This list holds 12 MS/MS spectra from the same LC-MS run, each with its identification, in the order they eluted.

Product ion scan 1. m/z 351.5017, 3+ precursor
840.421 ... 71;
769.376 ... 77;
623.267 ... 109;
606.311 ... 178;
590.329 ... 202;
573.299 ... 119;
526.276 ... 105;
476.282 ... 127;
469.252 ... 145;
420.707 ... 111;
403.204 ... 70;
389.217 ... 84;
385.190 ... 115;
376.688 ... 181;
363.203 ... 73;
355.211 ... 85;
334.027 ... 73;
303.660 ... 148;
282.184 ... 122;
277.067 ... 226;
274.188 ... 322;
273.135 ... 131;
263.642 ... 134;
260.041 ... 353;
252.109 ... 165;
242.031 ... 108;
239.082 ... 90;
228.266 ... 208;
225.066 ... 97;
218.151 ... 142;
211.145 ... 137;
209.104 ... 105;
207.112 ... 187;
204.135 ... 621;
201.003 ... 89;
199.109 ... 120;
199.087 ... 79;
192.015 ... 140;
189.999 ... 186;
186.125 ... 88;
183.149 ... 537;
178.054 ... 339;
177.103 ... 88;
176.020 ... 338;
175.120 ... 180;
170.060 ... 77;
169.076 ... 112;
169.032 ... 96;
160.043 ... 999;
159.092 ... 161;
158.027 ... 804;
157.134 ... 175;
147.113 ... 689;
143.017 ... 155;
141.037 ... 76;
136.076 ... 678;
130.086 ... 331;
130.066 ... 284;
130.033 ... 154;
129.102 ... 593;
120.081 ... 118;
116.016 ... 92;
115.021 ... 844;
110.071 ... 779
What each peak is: 110.071: imm H | 159.092: imm W | 175.120: y1 | 263.642: y4++ | 273.135: a2 | 274.188: y2 | 376.688: y6++ | 389.217: y3 | 526.276: y4
Possible sequences:
  NWPEHDVR 90%
Bonds covered: 5 of 7
Neutral mass: 1051.483 Da

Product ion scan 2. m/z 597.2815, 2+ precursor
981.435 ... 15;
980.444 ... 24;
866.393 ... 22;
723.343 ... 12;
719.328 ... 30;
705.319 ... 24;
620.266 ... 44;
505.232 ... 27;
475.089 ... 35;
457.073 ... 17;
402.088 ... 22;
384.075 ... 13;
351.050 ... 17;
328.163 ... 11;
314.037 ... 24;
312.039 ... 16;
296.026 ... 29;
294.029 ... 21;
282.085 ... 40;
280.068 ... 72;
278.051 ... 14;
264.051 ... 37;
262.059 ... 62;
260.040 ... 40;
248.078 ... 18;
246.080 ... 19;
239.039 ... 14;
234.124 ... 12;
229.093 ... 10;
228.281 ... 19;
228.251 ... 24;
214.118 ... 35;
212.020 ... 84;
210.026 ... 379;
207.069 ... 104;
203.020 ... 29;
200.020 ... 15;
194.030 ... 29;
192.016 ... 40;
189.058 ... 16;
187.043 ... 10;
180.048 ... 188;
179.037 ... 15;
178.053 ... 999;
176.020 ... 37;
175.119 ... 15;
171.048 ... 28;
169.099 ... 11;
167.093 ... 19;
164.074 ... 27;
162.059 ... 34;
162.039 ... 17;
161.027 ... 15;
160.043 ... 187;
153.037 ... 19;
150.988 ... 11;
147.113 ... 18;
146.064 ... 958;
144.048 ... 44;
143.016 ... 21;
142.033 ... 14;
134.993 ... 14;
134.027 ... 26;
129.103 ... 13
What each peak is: 175.119: y1 | 214.118: b2 | 328.163: b3 | 505.232: y4 | 620.266: y5 | 719.328: y6 | 866.393: y7 | 980.444: y8
Possible sequences:
  VNNFVDSNER 90%
Bonds covered: 6 of 9
Neutral mass: 1192.548 Da

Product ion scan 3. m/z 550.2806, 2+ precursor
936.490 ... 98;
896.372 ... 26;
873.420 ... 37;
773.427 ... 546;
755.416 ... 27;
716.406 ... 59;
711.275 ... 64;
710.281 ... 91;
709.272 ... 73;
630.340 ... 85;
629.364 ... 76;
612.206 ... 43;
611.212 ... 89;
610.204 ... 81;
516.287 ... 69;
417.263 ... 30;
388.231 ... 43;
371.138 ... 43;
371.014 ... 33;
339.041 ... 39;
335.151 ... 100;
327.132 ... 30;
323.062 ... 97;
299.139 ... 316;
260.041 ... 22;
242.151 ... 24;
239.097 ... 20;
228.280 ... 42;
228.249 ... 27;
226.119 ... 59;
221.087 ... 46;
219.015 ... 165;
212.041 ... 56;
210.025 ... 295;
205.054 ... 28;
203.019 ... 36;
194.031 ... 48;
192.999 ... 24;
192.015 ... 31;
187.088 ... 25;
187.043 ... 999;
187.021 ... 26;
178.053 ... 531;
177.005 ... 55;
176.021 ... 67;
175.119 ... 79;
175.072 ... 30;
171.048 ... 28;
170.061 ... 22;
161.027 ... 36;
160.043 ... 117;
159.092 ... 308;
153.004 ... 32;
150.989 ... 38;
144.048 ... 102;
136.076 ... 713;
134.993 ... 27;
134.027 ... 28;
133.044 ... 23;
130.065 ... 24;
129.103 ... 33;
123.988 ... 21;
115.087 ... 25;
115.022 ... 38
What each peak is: 136.076: imm Y | 175.119: y1 | 299.139: a2 | 327.132: b2 | 388.231: y4 | 516.287: y5 | 716.406: y7 | 755.416: y8-H2O | 773.427: y8 | 936.490: y9
Possible sequences:
  YYGSLQAAAR 99%
Bonds covered: 6 of 9
Neutral mass: 1098.547 Da

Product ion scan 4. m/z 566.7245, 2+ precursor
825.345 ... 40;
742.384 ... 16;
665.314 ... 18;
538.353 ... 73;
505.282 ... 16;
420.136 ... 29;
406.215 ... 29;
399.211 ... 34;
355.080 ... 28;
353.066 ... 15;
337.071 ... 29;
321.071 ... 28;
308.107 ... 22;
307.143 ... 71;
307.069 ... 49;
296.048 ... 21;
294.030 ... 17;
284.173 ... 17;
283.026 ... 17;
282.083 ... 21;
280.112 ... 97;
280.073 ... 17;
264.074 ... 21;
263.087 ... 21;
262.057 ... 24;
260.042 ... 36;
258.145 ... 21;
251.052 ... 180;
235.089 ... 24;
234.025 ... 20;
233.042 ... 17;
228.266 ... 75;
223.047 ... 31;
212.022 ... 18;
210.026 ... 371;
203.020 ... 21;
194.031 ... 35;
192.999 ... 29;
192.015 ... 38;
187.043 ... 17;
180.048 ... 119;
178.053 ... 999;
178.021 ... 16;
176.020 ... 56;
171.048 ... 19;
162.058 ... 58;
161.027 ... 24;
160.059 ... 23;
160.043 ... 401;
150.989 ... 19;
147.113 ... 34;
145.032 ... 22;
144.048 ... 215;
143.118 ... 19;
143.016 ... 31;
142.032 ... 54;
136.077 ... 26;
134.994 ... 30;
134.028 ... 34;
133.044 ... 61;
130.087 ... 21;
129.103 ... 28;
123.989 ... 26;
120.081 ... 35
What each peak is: 120.081: imm F | 129.103: y1-H2O | 130.087: y1-NH3 | 133.044: a1 | 147.113: y1 | 280.112: a2 | 307.143: y2 | 308.107: b2 | 406.215: y3 | 505.282: y4 | 665.314: y5 | 825.345: y6
Possible sequences:
  C(+57.02)FC(+57.02)C(+57.02)VVC(+57.02)K 90%
Bonds covered: 6 of 7
Neutral mass: 1131.434 Da

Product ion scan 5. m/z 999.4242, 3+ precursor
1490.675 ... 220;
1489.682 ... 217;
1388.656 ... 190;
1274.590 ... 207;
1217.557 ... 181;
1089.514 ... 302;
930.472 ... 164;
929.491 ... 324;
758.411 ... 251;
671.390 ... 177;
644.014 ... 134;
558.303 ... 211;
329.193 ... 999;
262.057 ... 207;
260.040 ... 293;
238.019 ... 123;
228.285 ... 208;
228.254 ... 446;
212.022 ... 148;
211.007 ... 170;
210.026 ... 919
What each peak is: 329.193: y3 | 558.303: y5 | 671.390: y6 | 758.411: y7 | 929.491: y9 | 1089.514: y10 | 1217.557: y11 | 1274.590: y12 | 1388.656: y13 | 1489.682: y14 | 1490.675: y14 isotope
Possible sequences:
  QC(+57.02)STPYHDEM(+15.99)EITNGQC(+57.02)GNSLTQPGR 90%
Bonds covered: 10 of 25
Neutral mass: 2995.251 Da

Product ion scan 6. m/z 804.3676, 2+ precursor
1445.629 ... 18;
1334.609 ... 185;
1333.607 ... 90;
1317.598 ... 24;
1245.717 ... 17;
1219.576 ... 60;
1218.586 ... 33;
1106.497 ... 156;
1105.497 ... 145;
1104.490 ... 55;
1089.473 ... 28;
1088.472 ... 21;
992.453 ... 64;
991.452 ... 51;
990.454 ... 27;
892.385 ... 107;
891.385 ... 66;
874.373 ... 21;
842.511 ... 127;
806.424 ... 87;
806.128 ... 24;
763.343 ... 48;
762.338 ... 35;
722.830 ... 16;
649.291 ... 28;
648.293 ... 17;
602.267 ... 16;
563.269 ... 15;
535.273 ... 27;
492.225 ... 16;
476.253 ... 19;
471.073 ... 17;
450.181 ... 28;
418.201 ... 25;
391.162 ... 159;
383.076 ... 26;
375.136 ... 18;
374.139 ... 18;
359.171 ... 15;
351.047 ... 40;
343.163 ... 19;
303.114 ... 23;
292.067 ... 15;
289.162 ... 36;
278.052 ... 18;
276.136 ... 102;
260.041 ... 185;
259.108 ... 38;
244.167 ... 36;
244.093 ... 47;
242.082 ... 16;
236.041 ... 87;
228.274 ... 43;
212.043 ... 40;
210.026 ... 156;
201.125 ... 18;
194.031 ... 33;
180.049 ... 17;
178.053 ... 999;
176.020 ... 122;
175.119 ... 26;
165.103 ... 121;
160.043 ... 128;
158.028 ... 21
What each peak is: 175.119: y1 | 259.108: b2-NH3 | 276.136: b2 | 289.162: y2 | 374.139: b3-NH3 | 391.162: b3 | 418.201: y3 | 648.293: y5 | 762.338: y6 | 891.385: y7 | 990.454: y8 | 1104.490: y9
Possible sequences:
  FQDINVENTEENR 90%
Bonds covered: 10 of 12
Neutral mass: 1606.721 Da

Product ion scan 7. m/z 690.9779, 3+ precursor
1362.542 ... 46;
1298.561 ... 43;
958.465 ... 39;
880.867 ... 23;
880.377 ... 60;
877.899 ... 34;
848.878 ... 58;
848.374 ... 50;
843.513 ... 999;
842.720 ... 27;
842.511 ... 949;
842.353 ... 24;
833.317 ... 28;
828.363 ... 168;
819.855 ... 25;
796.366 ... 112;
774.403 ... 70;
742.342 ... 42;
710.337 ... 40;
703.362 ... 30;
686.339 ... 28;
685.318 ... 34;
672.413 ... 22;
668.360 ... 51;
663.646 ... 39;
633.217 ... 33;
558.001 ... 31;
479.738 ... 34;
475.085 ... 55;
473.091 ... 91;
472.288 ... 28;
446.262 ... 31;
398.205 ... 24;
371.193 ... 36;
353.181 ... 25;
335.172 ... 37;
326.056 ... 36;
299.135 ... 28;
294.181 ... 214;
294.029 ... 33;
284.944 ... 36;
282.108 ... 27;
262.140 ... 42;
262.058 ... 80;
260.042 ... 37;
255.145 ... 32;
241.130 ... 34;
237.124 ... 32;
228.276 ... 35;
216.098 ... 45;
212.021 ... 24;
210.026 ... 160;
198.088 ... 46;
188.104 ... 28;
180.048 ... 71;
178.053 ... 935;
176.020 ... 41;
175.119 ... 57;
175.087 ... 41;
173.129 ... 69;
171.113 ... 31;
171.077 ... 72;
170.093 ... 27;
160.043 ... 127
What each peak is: 188.104: a2 | 198.088: b2-H2O | 216.098: b2 | 294.181: y2 | 299.135: b3-H2O | 335.172: y5++ | 398.205: b4-H2O | 710.337: y12-CH4SO++ | 742.342: y12++ | 796.366: y14-CH4SO++ | 819.855: y14-NH3++ | 828.363: y14++ | 877.899: y15++ | 880.377: b16-H2O++ | 880.867: b16-NH3++
Possible sequences:
  QSTVGDC(+57.02)NTERPGM(+15.99)LDFK 90%
Bonds covered: 6 of 17
Neutral mass: 2069.912 Da

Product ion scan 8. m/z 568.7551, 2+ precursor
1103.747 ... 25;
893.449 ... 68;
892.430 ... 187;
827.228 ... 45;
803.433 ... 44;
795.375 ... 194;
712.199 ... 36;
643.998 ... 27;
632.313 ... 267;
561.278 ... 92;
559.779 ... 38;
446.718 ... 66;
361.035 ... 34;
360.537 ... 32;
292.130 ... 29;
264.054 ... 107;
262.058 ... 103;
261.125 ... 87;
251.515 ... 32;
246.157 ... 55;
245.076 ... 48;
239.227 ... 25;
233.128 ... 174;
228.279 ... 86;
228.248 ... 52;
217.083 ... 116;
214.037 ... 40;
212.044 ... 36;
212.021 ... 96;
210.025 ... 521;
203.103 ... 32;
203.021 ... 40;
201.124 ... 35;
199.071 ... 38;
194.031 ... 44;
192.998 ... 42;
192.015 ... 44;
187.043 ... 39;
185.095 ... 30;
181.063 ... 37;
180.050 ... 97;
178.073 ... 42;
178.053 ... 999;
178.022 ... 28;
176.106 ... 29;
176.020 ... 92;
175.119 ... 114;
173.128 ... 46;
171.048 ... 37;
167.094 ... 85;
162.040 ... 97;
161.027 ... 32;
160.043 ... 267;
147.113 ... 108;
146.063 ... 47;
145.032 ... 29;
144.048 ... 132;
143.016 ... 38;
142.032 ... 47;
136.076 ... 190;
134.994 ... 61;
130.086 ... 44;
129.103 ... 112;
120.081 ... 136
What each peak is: 136.076: imm Y | 175.119: y1 | 217.083: a2 | 245.076: b2 | 246.157: y2 | 446.718: y7++ | 561.278: y4 | 632.313: y5 | 795.375: y6 | 892.430: y7
Possible sequences:
  DEPYAWEAR 99%
Bonds covered: 6 of 8
Neutral mass: 1135.496 Da

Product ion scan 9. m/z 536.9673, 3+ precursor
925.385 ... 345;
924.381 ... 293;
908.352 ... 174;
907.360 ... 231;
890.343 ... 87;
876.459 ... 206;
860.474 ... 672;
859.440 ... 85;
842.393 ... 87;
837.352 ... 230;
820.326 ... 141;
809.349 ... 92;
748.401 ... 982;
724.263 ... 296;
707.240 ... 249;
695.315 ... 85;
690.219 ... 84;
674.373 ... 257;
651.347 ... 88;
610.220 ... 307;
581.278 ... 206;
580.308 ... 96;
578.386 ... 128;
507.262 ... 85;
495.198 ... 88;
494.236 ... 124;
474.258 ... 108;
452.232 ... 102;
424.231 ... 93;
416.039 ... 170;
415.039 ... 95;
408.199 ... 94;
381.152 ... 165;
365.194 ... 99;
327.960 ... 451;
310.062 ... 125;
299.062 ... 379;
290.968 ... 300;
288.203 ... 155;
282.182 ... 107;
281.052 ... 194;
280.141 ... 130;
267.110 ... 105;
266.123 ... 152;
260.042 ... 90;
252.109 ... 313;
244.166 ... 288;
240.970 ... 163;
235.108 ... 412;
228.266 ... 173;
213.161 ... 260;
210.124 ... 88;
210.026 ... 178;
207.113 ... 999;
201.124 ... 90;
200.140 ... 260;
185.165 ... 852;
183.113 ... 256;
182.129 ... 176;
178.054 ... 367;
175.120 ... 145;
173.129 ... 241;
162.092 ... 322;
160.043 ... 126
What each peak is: 175.120: y1 | 200.140: a2 | 210.124: b2-H2O | 288.203: y2 | 507.262: y8++ | 580.308: y4 | 651.347: y5 | 748.401: y6 | 859.440: y7-NH3 | 876.459: y7
Possible sequences:
  QVLIAAHQPAYELR 99%
Bonds covered: 7 of 13
Neutral mass: 1607.880 Da

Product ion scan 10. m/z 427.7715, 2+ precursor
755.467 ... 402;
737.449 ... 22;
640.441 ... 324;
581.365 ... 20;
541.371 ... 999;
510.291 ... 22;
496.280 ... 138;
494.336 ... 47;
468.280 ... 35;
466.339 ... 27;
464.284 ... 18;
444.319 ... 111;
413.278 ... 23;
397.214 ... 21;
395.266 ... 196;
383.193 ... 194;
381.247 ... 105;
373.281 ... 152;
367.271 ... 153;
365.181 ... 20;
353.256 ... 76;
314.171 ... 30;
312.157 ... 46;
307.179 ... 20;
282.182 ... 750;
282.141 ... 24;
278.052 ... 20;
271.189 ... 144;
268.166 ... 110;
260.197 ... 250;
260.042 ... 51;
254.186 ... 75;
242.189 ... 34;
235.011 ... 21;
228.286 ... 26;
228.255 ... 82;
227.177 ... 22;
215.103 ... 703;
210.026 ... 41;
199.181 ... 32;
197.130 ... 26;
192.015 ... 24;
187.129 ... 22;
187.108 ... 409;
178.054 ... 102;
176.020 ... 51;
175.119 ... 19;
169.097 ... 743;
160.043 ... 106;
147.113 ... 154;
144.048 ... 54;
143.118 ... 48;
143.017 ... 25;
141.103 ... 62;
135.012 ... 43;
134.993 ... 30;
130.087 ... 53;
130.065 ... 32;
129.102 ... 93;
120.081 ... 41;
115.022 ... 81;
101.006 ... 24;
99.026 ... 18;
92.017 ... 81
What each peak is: 129.102: y1-H2O | 130.087: y1-NH3 | 141.103: internal-PA-CO | 147.113: y1 | 169.097: internal-PA | 187.108: a2 | 197.130: internal-VP | 199.181: internal-II-CO | 215.103: b2 | 227.177: internal-II | 242.189: y2-H2O | 260.197: y2 | 268.166: internal-VPA | 271.189: y5++ | 282.182: internal-PAI | 312.157: internal-DVP | 314.171: b3 | 373.281: y3 | 381.247: internal-VPAI | 383.193: internal-DVPA | 395.266: internal-PAII | 444.319: y4 | 541.371: y5 | 640.441: y6 | 737.449: y7-H2O | 755.467: y7
Possible sequences:
  VDVPAIIK 99%
Bonds covered: 7 of 7
Neutral mass: 853.528 Da

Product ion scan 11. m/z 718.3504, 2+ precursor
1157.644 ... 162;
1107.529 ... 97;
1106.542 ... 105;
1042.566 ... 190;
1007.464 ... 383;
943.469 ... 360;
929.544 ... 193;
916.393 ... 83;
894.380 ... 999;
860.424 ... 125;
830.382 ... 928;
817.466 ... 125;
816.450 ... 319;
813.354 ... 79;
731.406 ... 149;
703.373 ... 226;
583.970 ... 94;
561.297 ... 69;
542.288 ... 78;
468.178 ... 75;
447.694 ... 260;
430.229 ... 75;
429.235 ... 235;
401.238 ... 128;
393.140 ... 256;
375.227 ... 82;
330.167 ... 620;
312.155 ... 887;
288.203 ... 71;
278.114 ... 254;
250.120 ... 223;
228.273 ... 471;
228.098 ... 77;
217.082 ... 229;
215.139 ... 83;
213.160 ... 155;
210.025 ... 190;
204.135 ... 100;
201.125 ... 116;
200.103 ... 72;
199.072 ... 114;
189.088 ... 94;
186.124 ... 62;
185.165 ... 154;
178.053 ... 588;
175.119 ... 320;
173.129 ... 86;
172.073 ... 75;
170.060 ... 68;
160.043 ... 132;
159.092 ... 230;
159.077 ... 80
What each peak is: 175.119: y1 | 189.088: a2 | 199.072: b2-H2O | 217.082: b2 | 312.155: b3-H2O | 330.167: b3 | 401.238: a4 | 429.235: b4 | 447.694: y7++ | 830.382: y7-CH4SO | 894.380: y7 | 943.469: y8-CH4SO | 1007.464: y8 | 1106.542: y9
Possible sequences:
  DTLVLPC(+57.02)LM(+15.99)SDR 90%
Bonds covered: 5 of 11
Neutral mass: 1434.686 Da

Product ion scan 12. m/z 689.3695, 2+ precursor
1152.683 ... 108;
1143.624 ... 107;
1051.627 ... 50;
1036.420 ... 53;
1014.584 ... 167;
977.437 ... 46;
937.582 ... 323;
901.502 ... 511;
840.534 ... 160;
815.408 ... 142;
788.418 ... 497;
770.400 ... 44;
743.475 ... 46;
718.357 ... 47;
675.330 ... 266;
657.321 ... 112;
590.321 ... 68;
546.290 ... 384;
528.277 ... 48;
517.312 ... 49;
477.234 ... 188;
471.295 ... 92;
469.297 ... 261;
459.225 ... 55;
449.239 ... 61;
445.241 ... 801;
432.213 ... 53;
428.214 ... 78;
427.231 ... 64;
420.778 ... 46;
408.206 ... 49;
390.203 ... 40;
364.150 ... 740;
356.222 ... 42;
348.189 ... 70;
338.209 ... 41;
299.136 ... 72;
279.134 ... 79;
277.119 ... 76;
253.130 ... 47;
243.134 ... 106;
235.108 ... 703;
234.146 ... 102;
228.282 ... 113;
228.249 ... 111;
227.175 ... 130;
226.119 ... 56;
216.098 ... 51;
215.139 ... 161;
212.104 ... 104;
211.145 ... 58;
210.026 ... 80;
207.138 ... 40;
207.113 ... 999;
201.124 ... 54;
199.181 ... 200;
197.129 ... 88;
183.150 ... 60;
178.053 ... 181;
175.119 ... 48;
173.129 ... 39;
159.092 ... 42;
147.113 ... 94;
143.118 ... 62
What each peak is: 147.113: y1 | 199.181: internal-IL-CO | 207.113: a2 | 212.104: internal-PN | 215.139: internal-EI-CO | 227.175: internal-IL | 234.146: y2 | 235.108: b2 | 243.134: internal-EI | 277.119: internal-FE | 299.136: internal-PNS | 338.209: internal-EIL-H2O | 348.189: y3 | 356.222: internal-EIL | 364.150: b3 | 390.203: internal-FEI | 427.231: y4-H2O | 428.214: y4-NH3 | 445.241: y4 | 449.239: a4 | 459.225: b4-H2O | 477.234: b4 | 528.277: y5-H2O | 546.290: y5 | 590.321: b5 | 657.321: y6-H2O | 675.330: y6 | 770.400: y7-H2O | 788.418: y7 | 901.502: y8 | 1014.584: y9 | 1143.624: y10
Possible sequences:
  SFEILLETPNSK 99%
Bonds covered: 10 of 11
Neutral mass: 1376.724 Da

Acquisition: The material is from Temnothorax nylanderi. The study asks how the cestode Anomotaenia brevis changes its ant intermediate host Temnothorax nylanderi, which lives longer and changes behaviour and colour when infected. Haemolymph proteomes of infected ants and uninfected ants were compared to find parasite-secreted proteins and shifts in host proteins. Digest: trypsin. The instrument was Q Exactive HF, and the fragmentation method was HCD.